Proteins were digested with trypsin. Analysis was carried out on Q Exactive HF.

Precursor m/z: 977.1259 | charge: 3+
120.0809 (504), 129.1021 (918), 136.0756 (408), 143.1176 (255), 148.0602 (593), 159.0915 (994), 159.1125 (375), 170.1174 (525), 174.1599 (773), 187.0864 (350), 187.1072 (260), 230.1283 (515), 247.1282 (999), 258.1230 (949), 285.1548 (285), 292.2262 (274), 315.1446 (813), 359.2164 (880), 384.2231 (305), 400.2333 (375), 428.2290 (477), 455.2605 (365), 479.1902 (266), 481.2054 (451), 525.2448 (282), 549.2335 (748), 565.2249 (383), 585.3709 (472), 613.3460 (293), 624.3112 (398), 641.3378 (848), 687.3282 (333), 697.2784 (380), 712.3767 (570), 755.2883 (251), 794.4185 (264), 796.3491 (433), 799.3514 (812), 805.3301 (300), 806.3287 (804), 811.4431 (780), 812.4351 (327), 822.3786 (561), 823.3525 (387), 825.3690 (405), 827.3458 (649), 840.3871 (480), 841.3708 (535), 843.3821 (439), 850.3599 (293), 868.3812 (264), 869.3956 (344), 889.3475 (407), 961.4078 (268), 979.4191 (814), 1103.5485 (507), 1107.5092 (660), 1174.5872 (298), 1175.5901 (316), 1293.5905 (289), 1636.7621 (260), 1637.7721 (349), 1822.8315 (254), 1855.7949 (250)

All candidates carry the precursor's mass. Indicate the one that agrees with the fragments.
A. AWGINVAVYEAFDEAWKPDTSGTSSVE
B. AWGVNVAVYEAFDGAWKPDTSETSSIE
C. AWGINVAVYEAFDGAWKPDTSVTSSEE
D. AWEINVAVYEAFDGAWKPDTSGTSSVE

A, sequence AWGINVAVYEAFDEAWKPDTSGTSSVE. Looking at matched b and y ions, we get 15 for A, 3 for B, 9 for C and 9 for D.

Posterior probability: 99%
Fragment ions: [(247.1282, "y_2"), (159.0915, "immonium W"), (258.1230, "b_2"), (641.3378, "b_6"), (979.4191, "y_10"), (315.1446, "b_3"), (811.4431, "b_8"), (1107.5092, "y_11"), (148.0602, "y_1"), (712.3767, "b_7"), (230.1283, "a_2"), (1103.5485, "b_10"), (120.0809, "immonium F"), (428.2290, "b_4"), (136.0756, "immonium Y"), (624.3112, "b_6-NH3"), (159.1125, "int. SV-CO"), (400.2333, "a_4"), (1637.7721, "b_15 M+1"), (1175.5901, "b_11 M+1"), (384.2231, "int. GINV"), (1174.5872, "b_11"), (613.3460, "a_6"), (1293.5905, "y_12"), (285.1548, "int. GIN"), (525.2448, "b_5-NH3"), (961.4078, "y_10-H2O"), (794.4185, "b_8-NH3"), (1636.7621, "b_15"), (187.1072, "int. SV"), (1822.8315, "b_16")]